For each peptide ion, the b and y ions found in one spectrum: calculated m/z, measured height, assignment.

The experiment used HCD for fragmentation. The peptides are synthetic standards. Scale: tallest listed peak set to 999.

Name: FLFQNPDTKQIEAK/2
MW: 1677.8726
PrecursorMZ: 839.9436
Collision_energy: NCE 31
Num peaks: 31
147.113 120 y1
218.150 340 y2
261.160 629 b2
347.193 160 y3
408.228 140 b3
409.243 30 y7^2
460.277 100 y4
515.282 70 y9^2
536.287 90 b4
546.280 10 b9^2
572.304 120 y10^2
588.335 120 y5
610.309 30 b10^2
636.333 110 y11^2
650.330 130 b5
709.867 509 y12^2
716.430 60 y6
766.409 110 y13^2
817.478 170 y7
862.409 20 b7
932.505 60 y8
963.457 10 b8
1029.557 999 y9
1091.552 30 b9
1143.600 400 y10
1219.611 60 b10
1271.659 100 y11
1332.695 70 b11
1418.727 120 y12
1461.737 70 b12
1532.774 20 b13

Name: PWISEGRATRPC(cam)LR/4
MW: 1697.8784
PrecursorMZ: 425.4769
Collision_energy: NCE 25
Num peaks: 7
284.139 80 b2
362.870 160 y9^3
434.895 120 y11^3
437.240 10 y7^2
472.589 769 y12^3
534.616 999 y13^3
545.286 20 y4

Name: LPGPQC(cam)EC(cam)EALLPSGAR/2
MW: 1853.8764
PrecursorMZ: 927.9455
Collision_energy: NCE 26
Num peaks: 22
175.119 30 y1
211.144 40 b2
487.262 549 y5
493.277 40 b5
600.346 140 y6
713.430 50 y7
782.350 40 b7
784.468 80 y8
794.366 200 y14^2
822.877 290 y15^2
871.403 999 y16^2
913.510 10 y9
1071.423 30 b9
1073.541 70 y10
1142.460 30 b10
1202.583 60 y11
1255.545 120 b11
1362.614 90 y12
1368.629 170 b12
1490.673 20 y13
1587.725 30 y14
1644.747 130 y15

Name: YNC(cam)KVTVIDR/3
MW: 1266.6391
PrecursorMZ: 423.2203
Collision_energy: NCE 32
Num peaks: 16
175.119 779 y1
202.119 20 y3^2
278.114 160 b2
290.146 290 y2
403.230 829 y3
415.758 50 y7^2
438.144 90 b3
495.774 130 y8^2
502.298 519 y4
552.795 110 y9^2
566.239 20 b4
603.346 999 y5
665.308 60 b5
702.414 619 y6
766.355 30 b6
830.509 160 y7

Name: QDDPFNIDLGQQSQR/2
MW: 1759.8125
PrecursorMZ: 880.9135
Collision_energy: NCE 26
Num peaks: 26
175.119 60 y1
244.093 70 b2
303.178 40 y2
359.120 180 b3
390.210 140 y3
456.173 40 b4
518.268 130 y4
603.241 60 b5
646.327 80 y5
653.331 20 y11^2
701.857 330 y12^2
703.348 529 y6
717.284 80 b6
759.371 90 y13^2
816.432 370 y7
830.368 140 b7
931.459 999 y8
945.395 50 b8
1044.543 350 y9
1058.479 50 b9
1158.586 350 y10
1243.559 20 b11
1305.655 70 y11
1402.707 290 y12
1517.734 50 y13
1632.761 20 y14